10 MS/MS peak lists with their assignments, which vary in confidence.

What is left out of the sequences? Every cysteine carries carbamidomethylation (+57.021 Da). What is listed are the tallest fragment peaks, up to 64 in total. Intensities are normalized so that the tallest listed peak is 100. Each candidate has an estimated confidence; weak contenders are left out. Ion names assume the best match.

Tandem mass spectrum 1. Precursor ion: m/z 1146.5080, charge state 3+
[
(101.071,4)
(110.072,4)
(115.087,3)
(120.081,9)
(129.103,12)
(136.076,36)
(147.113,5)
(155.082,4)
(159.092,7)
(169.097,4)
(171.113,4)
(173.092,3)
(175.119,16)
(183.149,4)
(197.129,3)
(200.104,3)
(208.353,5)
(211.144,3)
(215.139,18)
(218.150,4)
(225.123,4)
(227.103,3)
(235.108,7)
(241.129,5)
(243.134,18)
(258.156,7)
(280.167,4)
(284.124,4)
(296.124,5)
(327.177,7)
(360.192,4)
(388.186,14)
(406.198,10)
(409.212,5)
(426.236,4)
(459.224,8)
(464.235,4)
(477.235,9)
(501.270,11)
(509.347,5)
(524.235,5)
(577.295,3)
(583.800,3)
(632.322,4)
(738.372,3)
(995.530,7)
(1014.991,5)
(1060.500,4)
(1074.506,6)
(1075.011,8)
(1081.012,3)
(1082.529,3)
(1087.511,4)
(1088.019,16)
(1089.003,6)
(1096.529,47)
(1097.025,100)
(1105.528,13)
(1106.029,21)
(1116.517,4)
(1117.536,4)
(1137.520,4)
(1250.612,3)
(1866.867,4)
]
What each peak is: 147.113 y(1) +K, 218.150 y(2) +A, 501.270 y(5) +PGE, 1137.520 y(20) 2+, 243.134 b(2) +EL, 406.198 b(3) +Y, 477.235 b(4) +A, 129.103 y(1)-H2O, 738.372 y(8)-H3PO4, 995.530 y(10)-H3PO4, 1014.991 y(19)-H3PO4 2+, 225.123 b(2)-H2O, 388.186 b(3)-H2O, 459.224 b(4)-H2O, 215.139 a(2), 284.124 int PGE, 110.072 imm H, 120.081 imm F, 136.076 imm Y
First choice: ELYAVATDEDGFPNHDLNDLDTRPAS(ph)PGEAK (confidence 0.85)

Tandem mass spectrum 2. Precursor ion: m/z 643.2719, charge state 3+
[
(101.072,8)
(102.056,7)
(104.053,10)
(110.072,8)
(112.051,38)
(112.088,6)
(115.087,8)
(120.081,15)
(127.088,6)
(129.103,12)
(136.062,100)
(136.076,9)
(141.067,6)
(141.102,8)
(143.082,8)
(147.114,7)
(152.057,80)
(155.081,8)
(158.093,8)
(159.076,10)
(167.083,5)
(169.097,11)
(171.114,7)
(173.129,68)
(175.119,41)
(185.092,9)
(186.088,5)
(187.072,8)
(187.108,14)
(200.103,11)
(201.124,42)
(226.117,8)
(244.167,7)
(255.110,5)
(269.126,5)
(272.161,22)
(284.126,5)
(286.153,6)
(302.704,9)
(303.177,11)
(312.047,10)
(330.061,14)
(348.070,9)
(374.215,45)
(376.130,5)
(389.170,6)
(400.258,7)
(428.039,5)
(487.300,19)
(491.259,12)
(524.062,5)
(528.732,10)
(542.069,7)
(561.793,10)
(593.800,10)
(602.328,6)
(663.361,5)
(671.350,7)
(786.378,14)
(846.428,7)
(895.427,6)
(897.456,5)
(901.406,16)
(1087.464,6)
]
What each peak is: 175.119 y(1) +R, 303.177 y(2) +Q, 374.215 y(3) +A, 487.300 y(4) +I, 602.328 y(5) +D, 201.124 b(2) +SL, 272.161 b(3) +A, 158.093 y(1)-NH3, 286.153 y(2)-NH3, 671.350 y(6)-H3PO4, 786.378 y(7)-H3PO4, 901.406 y(8)-H3PO4, 1087.464 y(10)-H3PO4, 173.129 a(2), 244.167 a(3), 186.088 int GAG, 200.103 int AAG, 101.072 imm Q, 102.056 imm E, 112.088 imm R-NH3
First choice: SLAAGAGGGTGEDDS(ph)DIAQR (confidence 0.99)

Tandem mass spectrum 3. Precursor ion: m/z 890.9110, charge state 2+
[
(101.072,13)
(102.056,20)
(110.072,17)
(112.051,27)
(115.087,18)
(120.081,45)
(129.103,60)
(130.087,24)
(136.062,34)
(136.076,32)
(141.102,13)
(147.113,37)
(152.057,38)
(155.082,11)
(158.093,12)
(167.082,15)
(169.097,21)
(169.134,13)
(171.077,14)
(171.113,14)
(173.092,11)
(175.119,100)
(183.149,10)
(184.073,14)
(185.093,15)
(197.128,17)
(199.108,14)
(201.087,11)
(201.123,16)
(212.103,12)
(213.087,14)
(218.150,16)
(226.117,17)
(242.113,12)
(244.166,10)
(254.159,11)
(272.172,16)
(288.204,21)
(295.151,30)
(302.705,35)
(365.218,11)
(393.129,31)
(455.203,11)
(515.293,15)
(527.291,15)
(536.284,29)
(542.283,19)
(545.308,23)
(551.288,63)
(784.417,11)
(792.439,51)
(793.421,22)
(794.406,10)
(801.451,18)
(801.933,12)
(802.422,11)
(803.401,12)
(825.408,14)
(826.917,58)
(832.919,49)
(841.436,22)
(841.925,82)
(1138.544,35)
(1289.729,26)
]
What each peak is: 175.119 y(1) +R, 288.204 y(2) +I, 455.203 y(3) +S(ph), 1138.544 b(10), 158.093 y(1)-NH3, 545.308 y(5)-H3PO4, 551.288 y(10)-H3PO4 2+, 197.128 a(2), 841.925 precursor-H3PO4 2+, 101.072 imm Q, 102.056 imm E
First choice: (pyro)-QILEDVRGEDTSS(ph)IR (confidence 0.65); alternatively (pyro)-QILEDVRGEDTS(ph)SIR (confidence 0.15); alternatively (pyro)-QILEDVRGEDT(ph)SSIR (confidence 0.10)
The fragments leave the site open.

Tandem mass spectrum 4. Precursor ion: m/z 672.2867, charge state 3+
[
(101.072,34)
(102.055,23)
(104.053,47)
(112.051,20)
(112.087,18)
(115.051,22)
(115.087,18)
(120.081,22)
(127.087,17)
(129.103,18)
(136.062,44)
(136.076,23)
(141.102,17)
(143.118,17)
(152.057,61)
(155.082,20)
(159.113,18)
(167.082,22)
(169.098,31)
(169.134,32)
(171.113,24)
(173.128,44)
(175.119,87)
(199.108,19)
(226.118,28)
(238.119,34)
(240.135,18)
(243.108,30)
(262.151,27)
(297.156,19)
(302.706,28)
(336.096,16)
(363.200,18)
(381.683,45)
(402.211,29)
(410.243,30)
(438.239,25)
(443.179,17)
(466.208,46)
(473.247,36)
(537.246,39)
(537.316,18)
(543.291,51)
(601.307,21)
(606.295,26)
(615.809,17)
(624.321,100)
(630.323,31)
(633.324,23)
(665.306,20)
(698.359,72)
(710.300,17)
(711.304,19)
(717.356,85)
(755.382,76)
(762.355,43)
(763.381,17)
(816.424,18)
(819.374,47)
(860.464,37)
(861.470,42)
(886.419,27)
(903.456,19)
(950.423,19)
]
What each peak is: 175.119 y(1) +R, 262.151 y(2) +S, 466.208 y(4) +GM(ox), 537.246 y(5) +A, 665.306 y(6) +Q, 762.355 y(7) +P, 381.683 y(7) 2+, 819.374 y(8) +G, 950.423 y(9) +M, 402.211 y(4)-CH4SO, 473.247 y(5)-CH4SO, 601.307 y(6)-CH4SO, 698.359 y(7)-CH4SO, 755.382 y(8)-CH4SO, 886.419 y(9)-CH4SO, 438.239 b(5)-H3PO4, 173.128 a(2), 243.108 int GGQ, 297.156 int PQA, 336.096 int S(ph)PA, 101.072 imm Q, 104.053 imm M, 112.087 imm R-NH3
First choice: SIS(ph)PAVGMGGQMGPQAGM(ox)SR (confidence 0.65); alternatively S(ph)ISPAVGMGGQMGPQAGM(ox)SR (confidence 0.25)
The fragments leave the site open.

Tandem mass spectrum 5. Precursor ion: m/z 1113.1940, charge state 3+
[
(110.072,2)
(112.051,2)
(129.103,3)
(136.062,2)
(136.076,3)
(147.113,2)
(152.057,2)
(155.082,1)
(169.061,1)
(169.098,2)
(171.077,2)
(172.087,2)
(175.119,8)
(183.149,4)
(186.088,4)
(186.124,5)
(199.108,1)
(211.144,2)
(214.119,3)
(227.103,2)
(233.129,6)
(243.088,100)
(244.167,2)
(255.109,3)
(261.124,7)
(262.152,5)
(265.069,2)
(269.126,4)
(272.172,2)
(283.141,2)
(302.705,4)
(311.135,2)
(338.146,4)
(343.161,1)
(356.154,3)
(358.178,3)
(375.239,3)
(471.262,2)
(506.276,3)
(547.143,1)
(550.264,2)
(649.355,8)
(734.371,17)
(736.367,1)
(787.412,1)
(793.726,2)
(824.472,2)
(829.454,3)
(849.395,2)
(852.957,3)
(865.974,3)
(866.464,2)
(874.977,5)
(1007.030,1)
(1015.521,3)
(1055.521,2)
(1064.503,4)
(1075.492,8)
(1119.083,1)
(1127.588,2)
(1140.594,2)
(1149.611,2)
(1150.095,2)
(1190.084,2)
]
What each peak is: 175.119 y(1) +R, 829.454 y(8), 649.355 y(12) 2+, 186.088 b(2) +AN, 874.977 y(17)-H3PO4 2+, 169.061 b(2)-NH3, 255.109 b(3)-H2O, 356.154 b(4)-H3PO4, 136.076 imm Y
First choice: ANST(ph)PYPLPGNPTTPLATS(ph)PNTRPLANTSAR (confidence 0.25); alternatively ANS(ph)TPYPLPGNPTTPLATS(ph)PNTRPLANTSAR (confidence 0.15); alternatively ANSTPYPLPGNPTT(ph)PLATS(ph)PNTRPLANTSAR (confidence 0.05)
The fragments leave the site open.

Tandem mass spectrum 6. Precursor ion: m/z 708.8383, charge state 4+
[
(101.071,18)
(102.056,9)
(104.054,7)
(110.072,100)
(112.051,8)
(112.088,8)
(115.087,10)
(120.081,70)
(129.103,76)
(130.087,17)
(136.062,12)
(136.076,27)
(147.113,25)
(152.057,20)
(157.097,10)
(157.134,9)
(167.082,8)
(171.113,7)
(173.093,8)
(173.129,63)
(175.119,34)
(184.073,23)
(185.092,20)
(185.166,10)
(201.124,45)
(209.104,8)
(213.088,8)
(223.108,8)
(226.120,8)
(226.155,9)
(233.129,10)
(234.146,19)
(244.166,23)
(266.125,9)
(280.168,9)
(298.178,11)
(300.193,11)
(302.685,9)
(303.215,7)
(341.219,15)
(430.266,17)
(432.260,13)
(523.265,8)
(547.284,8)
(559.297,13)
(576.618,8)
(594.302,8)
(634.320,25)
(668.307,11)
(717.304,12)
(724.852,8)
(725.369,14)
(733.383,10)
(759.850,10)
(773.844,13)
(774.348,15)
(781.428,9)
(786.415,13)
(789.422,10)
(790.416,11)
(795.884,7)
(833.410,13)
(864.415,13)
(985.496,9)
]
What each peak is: 175.119 y(1) +R, 559.297 y(5), 786.415 y(7) +NL, 634.320 y(12) 2+, 266.125 b(2) +HQ, 725.369 y(14)-H2O 2+, 280.168 int PLS-H2O, 298.178 int PLS, 101.071 imm Q, 104.054 imm M, 110.072 imm H, 112.088 imm R-NH3
First choice: HQT(ph)PQRTPNQPLSHAAAMNLAGQQR (confidence 0.25); alternatively RNSGGTIGTNHNS(ph)GLPYTSAGNTHLPK as its M+1 isotope (confidence 0.20); alternatively HQTPQRTPNQPLS(ph)HAAAMNLAGQQR (confidence 0.10); alternatively HQTPQRT(ph)PNQPLSHAAAMNLAGQQR (confidence 0.05)

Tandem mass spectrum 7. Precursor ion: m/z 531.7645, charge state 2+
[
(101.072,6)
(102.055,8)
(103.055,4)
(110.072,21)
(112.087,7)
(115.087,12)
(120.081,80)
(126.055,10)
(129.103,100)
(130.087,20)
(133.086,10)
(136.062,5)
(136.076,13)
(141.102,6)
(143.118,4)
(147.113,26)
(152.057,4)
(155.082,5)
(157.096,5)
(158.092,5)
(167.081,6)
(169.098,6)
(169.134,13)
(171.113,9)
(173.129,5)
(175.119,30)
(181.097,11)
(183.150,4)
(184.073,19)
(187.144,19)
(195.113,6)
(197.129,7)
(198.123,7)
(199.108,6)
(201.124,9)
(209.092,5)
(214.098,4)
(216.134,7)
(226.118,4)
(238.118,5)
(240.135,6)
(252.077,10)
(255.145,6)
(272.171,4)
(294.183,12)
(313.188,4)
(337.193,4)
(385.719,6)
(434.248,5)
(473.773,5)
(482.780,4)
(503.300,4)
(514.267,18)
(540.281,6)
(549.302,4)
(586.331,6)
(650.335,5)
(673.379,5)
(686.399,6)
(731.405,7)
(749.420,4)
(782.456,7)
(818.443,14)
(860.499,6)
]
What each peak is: 147.113 y(1) +K, 294.183 y(2) +F, 216.134 b(2) +KS, 129.103 y(1)-H2O, 130.087 y(1)-NH3, 549.302 y(5)-H3PO4, 749.420 y(7)-H3PO4, 198.123 b(2)-H2O, 199.108 b(2)-NH3, 818.443 b(8)-H3PO4, 482.780 precursor-H3PO4 2+, 120.081 imm F
First choice: KSSIS(ph)SVFK (confidence 0.50); alternatively KSSISS(ph)VFK (confidence 0.35); alternatively KSS(ph)ISSVFK (confidence 0.15)
The fragments leave the site open.

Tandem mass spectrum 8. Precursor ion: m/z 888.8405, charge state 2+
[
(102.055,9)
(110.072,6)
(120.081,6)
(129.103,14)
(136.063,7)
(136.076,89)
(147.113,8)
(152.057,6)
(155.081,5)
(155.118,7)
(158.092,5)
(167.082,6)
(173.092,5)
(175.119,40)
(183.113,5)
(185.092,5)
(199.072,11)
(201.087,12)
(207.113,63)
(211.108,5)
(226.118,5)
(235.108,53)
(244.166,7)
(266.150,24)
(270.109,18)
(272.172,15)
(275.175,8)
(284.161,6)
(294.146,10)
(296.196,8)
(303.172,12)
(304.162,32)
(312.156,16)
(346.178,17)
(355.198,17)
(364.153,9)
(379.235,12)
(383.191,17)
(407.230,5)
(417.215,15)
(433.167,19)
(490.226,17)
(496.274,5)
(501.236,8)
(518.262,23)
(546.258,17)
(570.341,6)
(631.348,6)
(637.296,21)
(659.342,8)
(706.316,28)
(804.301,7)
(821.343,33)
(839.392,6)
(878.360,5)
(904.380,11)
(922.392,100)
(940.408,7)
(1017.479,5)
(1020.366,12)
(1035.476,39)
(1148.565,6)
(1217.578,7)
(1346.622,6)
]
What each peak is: 175.119 y(1) +R, 304.162 y(2) +E, 490.226 y(4) +GE, 637.296 y(5) +F, 804.301 y(6) +S(ph), 1020.366 y(8) +TD, 235.108 b(2) +YA, 364.153 b(3) +E, 158.092 y(1)-NH3, 706.316 y(6)-H3PO4, 821.343 y(7)-H3PO4, 922.392 y(8)-H3PO4, 1035.476 y(9)-H3PO4, 1148.565 y(10)-H3PO4, 546.258 b(5)-H3PO4, 659.342 b(6)-H3PO4, 207.113 a(2), 173.092 int AE-CO, 201.087 int AE, 102.055 imm E, 120.081 imm F, 136.076 imm Y
First choice: YAES(ph)LITDS(ph)FGEER (confidence 0.99)

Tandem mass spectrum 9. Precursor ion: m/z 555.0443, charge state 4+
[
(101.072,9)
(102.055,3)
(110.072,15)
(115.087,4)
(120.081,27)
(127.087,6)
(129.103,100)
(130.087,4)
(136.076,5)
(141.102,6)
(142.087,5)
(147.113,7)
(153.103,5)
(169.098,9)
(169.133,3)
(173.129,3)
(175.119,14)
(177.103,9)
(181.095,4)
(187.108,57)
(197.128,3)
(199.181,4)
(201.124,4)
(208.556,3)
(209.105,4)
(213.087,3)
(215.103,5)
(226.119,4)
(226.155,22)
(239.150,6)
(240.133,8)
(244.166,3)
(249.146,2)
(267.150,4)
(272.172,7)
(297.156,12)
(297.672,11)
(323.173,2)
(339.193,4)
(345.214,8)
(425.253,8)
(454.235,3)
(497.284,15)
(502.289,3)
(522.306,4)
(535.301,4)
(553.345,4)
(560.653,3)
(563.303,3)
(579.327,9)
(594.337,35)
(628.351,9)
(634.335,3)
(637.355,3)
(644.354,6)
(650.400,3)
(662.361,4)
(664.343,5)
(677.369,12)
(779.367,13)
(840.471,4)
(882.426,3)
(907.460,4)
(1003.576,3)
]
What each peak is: 175.119 y(1) +R, 272.172 y(2) +P, 497.284 y(4) +PQ, 249.146 y(4) 2+, 594.337 y(5) +P, 297.672 y(5) 2+, 215.103 b(2) +DV, 677.369 y(6)-H3PO4, 339.193 y(6)-H3PO4 2+, 628.351 y(11)-H3PO4 2+, 840.471 y(15)-H3PO4 2+, 187.108 a(2), 297.156 int PAQ, 323.173 int PPQ, 425.253 int KPAQ, 522.306 int PKPAQ, 579.327 int PPQQK, 650.400 int PKPAQK, 101.072 imm Q
First choice: DVPKPAQKPPQQKT(ph)PPQPR (confidence 0.90)

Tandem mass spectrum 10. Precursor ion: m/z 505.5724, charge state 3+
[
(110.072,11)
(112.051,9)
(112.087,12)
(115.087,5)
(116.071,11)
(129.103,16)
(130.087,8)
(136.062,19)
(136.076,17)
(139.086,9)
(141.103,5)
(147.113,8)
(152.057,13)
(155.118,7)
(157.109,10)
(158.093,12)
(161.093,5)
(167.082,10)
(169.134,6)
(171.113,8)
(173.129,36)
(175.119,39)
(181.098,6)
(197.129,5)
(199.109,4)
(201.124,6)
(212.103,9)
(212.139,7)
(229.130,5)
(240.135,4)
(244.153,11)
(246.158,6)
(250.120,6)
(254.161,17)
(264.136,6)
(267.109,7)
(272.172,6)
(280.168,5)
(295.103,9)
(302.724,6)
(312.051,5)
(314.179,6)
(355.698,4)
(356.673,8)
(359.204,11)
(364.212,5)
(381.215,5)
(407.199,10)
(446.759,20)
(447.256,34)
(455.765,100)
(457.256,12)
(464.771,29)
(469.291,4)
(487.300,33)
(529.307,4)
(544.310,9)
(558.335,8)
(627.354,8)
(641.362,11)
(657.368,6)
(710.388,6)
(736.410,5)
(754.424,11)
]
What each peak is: 147.113 y(1) +K, 487.300 y(4) +PSR, 244.153 y(4) 2+, 558.335 y(5) +A, 129.103 y(1)-H2O, 130.087 y(1)-NH3, 469.291 y(4)-H2O, 181.098 b(2)-H3PO4, 280.168 b(3)-H3PO4, 112.087 imm R-NH3
First choice: T(ph)PVT(ph)PTSIAPSRK (confidence 0.25); alternatively TPVT(ph)PTS(ph)IAPSRK (confidence 0.20); alternatively TPVT(ph)PT(ph)SIAPSRK (confidence 0.20); alternatively T(ph)PVTPT(ph)SIAPSRK (confidence 0.15)
The fragments leave the site open.

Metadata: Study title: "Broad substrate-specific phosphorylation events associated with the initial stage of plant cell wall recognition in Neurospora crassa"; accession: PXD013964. The sample derives from Neurospora crassa. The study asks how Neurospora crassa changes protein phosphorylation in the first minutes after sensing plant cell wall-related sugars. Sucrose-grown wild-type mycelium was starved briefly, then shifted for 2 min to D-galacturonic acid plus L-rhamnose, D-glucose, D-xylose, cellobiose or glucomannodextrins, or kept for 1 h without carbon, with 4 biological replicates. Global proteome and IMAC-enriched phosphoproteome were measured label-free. enzyme=trypsin. Instrument for these spectra: Q Exactive.